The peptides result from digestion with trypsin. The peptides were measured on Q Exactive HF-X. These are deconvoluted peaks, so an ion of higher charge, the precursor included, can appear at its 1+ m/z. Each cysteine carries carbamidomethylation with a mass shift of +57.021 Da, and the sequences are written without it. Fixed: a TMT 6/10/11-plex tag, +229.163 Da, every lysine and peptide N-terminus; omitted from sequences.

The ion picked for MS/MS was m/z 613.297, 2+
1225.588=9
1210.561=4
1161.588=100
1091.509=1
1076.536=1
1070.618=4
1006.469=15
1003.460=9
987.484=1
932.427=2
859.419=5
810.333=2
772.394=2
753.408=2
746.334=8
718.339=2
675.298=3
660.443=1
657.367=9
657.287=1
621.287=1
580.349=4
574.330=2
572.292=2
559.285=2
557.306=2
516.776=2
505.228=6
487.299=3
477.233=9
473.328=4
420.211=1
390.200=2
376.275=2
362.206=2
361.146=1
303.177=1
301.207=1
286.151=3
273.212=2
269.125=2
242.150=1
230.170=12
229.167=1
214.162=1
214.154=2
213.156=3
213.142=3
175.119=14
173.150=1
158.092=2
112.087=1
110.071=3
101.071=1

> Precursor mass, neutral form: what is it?
With 1.00728 as the proton mass, (m/z − 1.00728) × 2 = 1224.579 Da.

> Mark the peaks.
y1 (175.12), y2 (303.18), y4 (487.30), y5 (574.33), b1 (390.20), b2 (505.23), b5 (810.33), y1-NH3 (158.09), y2-NH3 (286.15), y5-NH3 (557.31), y6-CH4SO (657.37), y7-CH4SO (772.39), b4-CH4SO (675.30), b5-CH4SO (746.33), b6-CH4SO (859.42), a1 (362.21), a2 (477.23), precursor (1225.59), Q immonium (101.07), R-NH3 immonium (112.09), cleaved tag (230.17)

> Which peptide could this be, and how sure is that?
{"CDM[Oxidation]SALQR": "99%"}

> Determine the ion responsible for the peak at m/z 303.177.
Assignment for m/z 303.177: y2, i.e. the last 2 residues (QR), charge 1+.

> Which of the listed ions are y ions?
y1, y2, y4 and y5.

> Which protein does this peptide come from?
SWI/SNF-related matrix-associated actin-dependent regulator of chromatin subfamily A member 4 (SMARCA4, P51532), residues 998 to 1005.

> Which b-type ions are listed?
b1, b2 and b5.